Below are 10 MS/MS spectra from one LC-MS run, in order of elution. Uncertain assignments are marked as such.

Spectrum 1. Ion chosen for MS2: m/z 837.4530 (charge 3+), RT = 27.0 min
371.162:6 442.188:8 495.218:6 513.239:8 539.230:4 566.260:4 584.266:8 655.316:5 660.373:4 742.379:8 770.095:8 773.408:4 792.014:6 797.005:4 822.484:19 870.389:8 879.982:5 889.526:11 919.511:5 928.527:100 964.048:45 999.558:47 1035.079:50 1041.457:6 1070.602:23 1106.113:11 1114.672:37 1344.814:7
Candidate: DSPAAAAAPDGATATKPKPPPIGPK[+27.9949]R (30%)
Fragment matches: 889.526 is y8; 1114.672 is y10; 822.484 is y16++; 879.982 is y17++; 928.527 is y18++; 964.048 is y19++; 999.558 is y20++; 1035.079 is y21++; 1070.602 is y22++; 1106.113 is y23++; 770.095 is y24+++; 371.162 is b4; 442.188 is b5; 513.239 is b6; 584.266 is b7; 655.316 is b8; 919.511 is y18-H2O++; 495.218 is b6-H2O; 566.260 is b7-H2O

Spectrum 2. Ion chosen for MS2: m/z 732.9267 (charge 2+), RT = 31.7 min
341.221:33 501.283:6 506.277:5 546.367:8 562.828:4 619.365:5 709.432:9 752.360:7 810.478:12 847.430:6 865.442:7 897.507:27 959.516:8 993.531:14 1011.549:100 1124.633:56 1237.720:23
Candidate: LNLINSTYK[+57.0215]TLK (65%); LNLINSTYKTLK[+57.0215] (5%)
The site of the modification is ambiguous.
Fragment matches, assuming the first: 546.367 is y4; 709.432 is y5; 810.478 is y6; 897.507 is y7; 1011.549 is y8; 506.277 is y8++; 1124.633 is y9; 562.828 is y9++; 1237.720 is y10; 619.365 is y10++; 341.221 is b3; 993.531 is y8-H2O

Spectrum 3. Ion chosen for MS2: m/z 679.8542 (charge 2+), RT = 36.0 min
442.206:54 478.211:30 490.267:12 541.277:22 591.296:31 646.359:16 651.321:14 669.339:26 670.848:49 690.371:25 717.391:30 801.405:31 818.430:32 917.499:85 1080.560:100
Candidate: [+27.9949]-HLYVQVIDDTK (90%)
Fragment matches: 478.211 is y4; 591.296 is y5; 690.371 is y6; 818.430 is y7; 917.499 is y8; 1080.560 is y9; 442.206 is b3; 541.277 is b4; 669.339 is b5; 801.405 is y7-NH3; 651.321 is b5-H2O; 670.848 is prec-H2O++; 490.267 is int. YVQV

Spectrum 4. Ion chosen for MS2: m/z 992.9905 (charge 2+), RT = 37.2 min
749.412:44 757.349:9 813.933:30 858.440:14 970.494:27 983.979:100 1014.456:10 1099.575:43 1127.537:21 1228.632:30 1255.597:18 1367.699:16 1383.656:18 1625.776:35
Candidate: [+27.9949]-NSEELREGAIQQLENAR (50%); NS[+27.9949]EELREGAIQQLENAR (35%)
The site of the modification is ambiguous.
Fragment matches, assuming the first: 858.440 is y7; 1228.632 is y11; 749.412 is y13++; 813.933 is y14++; 757.349 is b6; 1014.456 is b9; 1127.537 is b10; 1255.597 is b11; 1383.656 is b12; 1625.776 is b14; 1367.699 is y12-NH3; 983.979 is prec-H2O++

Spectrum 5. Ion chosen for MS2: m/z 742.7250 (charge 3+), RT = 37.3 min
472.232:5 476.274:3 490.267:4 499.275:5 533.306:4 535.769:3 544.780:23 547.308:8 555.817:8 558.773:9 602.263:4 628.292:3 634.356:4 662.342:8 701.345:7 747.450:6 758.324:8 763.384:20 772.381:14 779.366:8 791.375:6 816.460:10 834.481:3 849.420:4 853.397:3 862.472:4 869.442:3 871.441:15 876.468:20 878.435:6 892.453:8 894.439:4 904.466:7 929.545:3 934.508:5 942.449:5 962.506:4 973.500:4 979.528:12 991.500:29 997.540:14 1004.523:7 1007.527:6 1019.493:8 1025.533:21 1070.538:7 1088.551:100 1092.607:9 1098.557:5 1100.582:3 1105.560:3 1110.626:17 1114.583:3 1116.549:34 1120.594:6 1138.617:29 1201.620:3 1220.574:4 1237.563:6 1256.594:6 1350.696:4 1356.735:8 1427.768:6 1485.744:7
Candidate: KKFETLS[+27.9949]YLPDLTDSELAK (70%)
Fragment matches: 547.308 is y5; 662.342 is y6; 763.384 is y7; 876.468 is y8; 991.500 is y9; 1088.551 is y10; 544.780 is y10++; 1201.620 is y11; 533.306 is b4; 634.356 is b5; 747.450 is b6; 862.472 is b7; 1025.533 is b8; 1138.617 is b9; 1350.696 is b11; 973.500 is y9-H2O; 1070.538 is y10-H2O; 535.769 is y10-H2O++; 1007.527 is b8-H2O; 1120.594 is b9-H2O; 997.540 is a8; 1110.626 is a9

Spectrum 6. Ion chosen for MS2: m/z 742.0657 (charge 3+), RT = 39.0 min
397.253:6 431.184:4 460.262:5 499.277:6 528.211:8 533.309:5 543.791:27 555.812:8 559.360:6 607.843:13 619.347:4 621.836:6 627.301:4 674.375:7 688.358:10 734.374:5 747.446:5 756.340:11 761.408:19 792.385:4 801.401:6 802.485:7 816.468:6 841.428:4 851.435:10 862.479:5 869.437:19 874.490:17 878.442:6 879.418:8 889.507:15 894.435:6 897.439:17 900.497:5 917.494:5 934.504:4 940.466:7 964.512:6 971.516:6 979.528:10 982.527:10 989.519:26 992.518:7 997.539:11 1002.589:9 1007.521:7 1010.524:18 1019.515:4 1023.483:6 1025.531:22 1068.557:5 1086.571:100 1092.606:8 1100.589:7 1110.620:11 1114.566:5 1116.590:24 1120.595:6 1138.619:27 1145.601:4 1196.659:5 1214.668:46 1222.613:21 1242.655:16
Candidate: KKFETLS[+27.9949]YLPDLSDVELAK (65%); KKFET[+27.9949]LSYLPDLSDVELAK (5%); KK[+27.9949]FETLSYLPDLSDVELAK (5%)
The site of the modification is ambiguous.
Fragment matches, assuming the first: 674.375 is y6; 761.408 is y7; 874.490 is y8; 989.519 is y9; 1086.571 is y10; 543.791 is y10++; 533.309 is b4; 747.446 is b6; 862.479 is b7; 1025.531 is b8; 1138.619 is b9; 971.516 is y9-H2O; 1068.557 is y10-H2O; 1007.521 is b8-H2O; 997.539 is a8; 1110.620 is a9; 627.301 is int. PDLSDV

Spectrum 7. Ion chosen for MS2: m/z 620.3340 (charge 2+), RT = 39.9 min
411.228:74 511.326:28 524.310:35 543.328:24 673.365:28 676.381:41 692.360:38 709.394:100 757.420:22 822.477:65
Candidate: PLAEIANLAAQE (70%)
Fragment matches: 411.228 is b4; 524.310 is b5; 709.394 is b7; 822.477 is b8; 692.360 is b7-NH3

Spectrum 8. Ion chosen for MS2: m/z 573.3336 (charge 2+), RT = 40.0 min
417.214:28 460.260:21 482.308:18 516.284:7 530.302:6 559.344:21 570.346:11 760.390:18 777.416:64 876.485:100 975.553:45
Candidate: GLVVW[+31.9898]VLEAK (40%)
Fragment matches: 559.344 is y5; 777.416 is y6; 876.485 is y7; 975.553 is y8; 760.390 is y6-NH3; 417.214 is int. VVW[+31.9898]; 516.284 is int. VVW[+31.9898]V

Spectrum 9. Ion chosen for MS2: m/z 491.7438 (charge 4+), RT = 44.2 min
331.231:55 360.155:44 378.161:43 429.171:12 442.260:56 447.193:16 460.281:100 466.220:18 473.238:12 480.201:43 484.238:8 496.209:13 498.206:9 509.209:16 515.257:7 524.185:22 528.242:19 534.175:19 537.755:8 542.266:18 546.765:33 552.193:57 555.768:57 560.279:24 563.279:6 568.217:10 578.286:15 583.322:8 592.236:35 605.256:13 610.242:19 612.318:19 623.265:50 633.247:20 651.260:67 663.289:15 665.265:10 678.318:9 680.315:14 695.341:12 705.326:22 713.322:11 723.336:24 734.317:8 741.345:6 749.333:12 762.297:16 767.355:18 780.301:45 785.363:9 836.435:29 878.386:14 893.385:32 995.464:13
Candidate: FETLSYLPDLSDVELAK with an aluminium ion in place of three protons (+23.958 Da); the site is not settled (40%)
Fragment matches: 331.231 is y3; 460.281 is y4; 785.363 is y7; 555.768 is y10++; 612.318 is y11++; 378.161 is b3; 578.286 is b5; 741.345 is b6; 442.260 is y4-H2O; 680.315 is y6-H2O; 767.355 is y7-H2O; 995.464 is y9-H2O; 546.765 is y10-H2O++; 360.155 is b3-H2O; 473.238 is b4-H2O; 560.279 is b5-H2O; 723.336 is b6-H2O; 836.435 is b7-H2O; 552.193 is int. PDLSD[+23.9581]; 651.260 is int. PDLSD[+23.9581]V

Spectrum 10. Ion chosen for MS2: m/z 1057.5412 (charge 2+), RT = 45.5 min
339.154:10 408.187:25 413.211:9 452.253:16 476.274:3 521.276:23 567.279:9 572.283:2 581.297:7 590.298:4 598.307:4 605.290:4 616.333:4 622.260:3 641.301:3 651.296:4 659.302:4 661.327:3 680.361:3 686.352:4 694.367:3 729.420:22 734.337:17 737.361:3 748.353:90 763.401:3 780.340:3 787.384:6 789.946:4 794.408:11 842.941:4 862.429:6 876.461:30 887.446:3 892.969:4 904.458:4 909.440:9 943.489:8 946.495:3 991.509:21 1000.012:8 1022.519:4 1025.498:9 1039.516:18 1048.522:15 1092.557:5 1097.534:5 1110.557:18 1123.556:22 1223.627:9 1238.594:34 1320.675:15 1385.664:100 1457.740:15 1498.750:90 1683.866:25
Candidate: DLTTK[+57.0215]LFDTIDNLDYAAK (75%)
Fragment matches: 452.253 is y4; 567.279 is y5; 680.361 is y6; 794.408 is y7; 909.440 is y8; 1022.519 is y9; 1238.594 is y11; 1385.664 is y12; 1498.750 is y13; 1683.866 is y14; 892.969 is y15++; 943.489 is y16++; 616.333 is b5; 729.420 is b6; 991.509 is b8; 1092.557 is b9; 1320.675 is b11

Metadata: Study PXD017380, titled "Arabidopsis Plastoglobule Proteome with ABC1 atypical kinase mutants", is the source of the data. Source organism: Arabidopsis thaliana. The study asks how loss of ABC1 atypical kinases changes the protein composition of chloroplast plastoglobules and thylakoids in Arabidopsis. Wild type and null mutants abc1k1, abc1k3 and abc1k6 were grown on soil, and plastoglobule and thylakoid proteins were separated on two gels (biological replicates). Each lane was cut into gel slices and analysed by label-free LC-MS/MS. Peptides were produced with trypsin as the protease. Recorded on Q Exactive.